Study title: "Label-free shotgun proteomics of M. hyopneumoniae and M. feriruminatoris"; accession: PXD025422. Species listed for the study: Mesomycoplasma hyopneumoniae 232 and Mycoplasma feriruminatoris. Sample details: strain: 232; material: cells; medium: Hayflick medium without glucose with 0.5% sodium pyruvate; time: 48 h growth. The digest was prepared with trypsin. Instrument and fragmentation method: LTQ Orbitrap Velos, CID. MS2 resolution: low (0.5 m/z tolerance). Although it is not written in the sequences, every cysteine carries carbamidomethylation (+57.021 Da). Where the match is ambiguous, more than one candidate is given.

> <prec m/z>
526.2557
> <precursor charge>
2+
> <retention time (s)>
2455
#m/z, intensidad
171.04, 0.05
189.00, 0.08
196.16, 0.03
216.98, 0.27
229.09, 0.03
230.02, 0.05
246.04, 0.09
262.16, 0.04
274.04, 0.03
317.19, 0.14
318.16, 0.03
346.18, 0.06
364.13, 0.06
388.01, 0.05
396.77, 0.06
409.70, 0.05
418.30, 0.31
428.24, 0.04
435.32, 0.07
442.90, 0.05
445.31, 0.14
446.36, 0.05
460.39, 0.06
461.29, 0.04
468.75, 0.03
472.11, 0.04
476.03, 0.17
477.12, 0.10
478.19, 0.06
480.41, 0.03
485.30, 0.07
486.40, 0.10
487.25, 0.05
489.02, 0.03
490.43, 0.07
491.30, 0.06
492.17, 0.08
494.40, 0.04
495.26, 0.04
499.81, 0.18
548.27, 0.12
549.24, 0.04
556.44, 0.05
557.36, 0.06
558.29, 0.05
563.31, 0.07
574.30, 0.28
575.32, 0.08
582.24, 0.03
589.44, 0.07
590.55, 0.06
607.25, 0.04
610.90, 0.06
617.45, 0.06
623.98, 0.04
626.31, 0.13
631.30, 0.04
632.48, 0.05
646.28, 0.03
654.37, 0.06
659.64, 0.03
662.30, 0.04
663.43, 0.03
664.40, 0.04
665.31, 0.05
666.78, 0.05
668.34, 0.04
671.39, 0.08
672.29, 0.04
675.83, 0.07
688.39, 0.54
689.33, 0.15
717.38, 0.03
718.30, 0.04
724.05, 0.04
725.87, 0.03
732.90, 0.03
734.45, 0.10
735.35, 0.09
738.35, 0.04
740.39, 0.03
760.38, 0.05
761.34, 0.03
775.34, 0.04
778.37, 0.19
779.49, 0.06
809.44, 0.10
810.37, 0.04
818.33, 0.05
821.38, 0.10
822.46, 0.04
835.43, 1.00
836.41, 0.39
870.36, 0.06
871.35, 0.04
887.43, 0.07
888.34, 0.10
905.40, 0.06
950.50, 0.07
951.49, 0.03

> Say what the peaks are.
y3+ +GLK = 317.19; y4+ +Q = 445.31; y5+ +E = 574.30; y6+ +N = 688.39; y7+ +F = 835.43; y7++ = 418.30; y8+ +D = 950.50; y8++ = 476.03; b2+ +TD = 216.98; b3+ +F = 364.13; b5+ +NE = 607.25; b8+ +QGL = 905.40; y4-NH3+ = 428.24; b3-H2O+ = 346.18; b6-NH3+ = 718.30; b7-NH3+ = 775.34; b8-H2O+ = 887.43; b8-NH3+ = 888.34; y4+ iso1 = 446.36; y5+ iso1 = 575.32; y6+ iso1 = 689.33; y7+ iso1 = 836.41; y8+ iso1 = 951.49

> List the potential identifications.
TDFNEQGLK - secure

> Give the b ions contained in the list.
b2, b3, b5 and b8.